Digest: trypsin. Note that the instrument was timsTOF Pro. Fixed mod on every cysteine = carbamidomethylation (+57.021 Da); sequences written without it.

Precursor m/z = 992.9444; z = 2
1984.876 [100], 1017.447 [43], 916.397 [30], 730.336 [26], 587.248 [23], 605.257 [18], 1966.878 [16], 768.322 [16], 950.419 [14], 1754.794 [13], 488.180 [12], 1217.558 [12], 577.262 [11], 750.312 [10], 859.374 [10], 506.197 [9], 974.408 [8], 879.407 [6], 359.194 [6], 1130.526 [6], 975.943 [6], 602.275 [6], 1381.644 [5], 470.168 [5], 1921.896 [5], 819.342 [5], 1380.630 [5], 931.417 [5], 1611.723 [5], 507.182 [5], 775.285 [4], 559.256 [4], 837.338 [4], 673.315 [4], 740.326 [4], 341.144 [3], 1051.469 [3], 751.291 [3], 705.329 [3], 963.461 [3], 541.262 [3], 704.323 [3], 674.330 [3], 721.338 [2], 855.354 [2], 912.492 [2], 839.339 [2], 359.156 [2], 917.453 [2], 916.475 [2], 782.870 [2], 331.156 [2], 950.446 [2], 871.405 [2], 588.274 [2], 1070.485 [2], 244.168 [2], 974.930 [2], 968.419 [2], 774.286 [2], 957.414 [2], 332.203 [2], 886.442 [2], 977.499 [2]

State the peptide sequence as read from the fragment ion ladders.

The uncharged mass of the precursor at m/z 992.9444 (2+) is 1983.874 Da.

y series, C-terminal end first, starting from the mass of water plus a proton (19.018):
y2 244.168: +225.150 = a gap that fits K + P (order open)
y3 359.194: +115.026 = D
y5 602.275: +243.081 = a gap that fits D + Q, or E + N, or G + W (order open)
y6 673.315: +71.040 = A
y7 730.336: +57.021 = G
y8 859.374: +129.038 = E
y9 916.397: +57.023 = G
y10 1017.447: +101.050 = T
y11 1130.526: +113.079 = L/I
y12 1217.558: +87.032 = S
y13 1380.630: +163.072 = Y
y(n) 1754.794: +374.164 = an unread stretch
Step from the last y ion to MH+: 230.09 = a gap that fits E + T (order open)

For the b series, read from the N-terminus and start from a proton (1.007):
b(n) 359.156: +358.149 = an unread stretch
b(n) 506.197: +147.041 = M(+15.99)
b(n) 605.257: +99.060 = V
b(n) 768.322: +163.065 = Y
b(n) 855.354: +87.032 = S

Joining the ladders at b 359.156 and y 1754.794: 128.06 = Q

Reading, N- to C-terminus: {230.09}QM[Oxidation]VYSLTGEGA{243.081}D{225.150} (unresolved stretches are given as masses). L = Leu or Ile.

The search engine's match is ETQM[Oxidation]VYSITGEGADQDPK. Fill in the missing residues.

- ET: calculated 230.090, observed 230.09
- DQ: calculated 243.086, observed 243.081
- PK: calculated 225.148, observed 225.150
Calculated mass 1983.873 Da; observed 1983.874 Da.

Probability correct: 99%
Annotation:
| m/z | ion |
|---|---|
| 244.17 | y2 |
| 359.19 | y3 |
| 602.28 | y5 |
| 673.32 | y6 |
| 730.34 | y7 |
| 859.37 | y8 |
| 916.40 | y9 |
| 1017.45 | y10 |
| 1130.53 | y11 |
| 1217.56 | y12 |
| 1380.63 | y13 |
| 1754.79 | y16 |
| 359.16 | b3 |
| 506.20 | b4 |
| 605.26 | b5 |
| 768.32 | b6 |
| 855.35 | b7 |
| 341.14 | b3-H2O |
| 488.18 | b4-H2O |
| 541.26 | b5-CH4SO |
| 587.25 | b5-H2O |
| 704.32 | b6-CH4SO |
| 750.31 | b6-H2O |
| 751.29 | b6-NH3 |
| 837.34 | b7-H2O |
| 950.42 | b8-H2O |
| 1051.47 | b9-H2O |
| 331.16 | a3 |
| 577.26 | a5 |
| 740.33 | a6 |
| 1984.88 | p |
| 1381.64 | y13 isotope |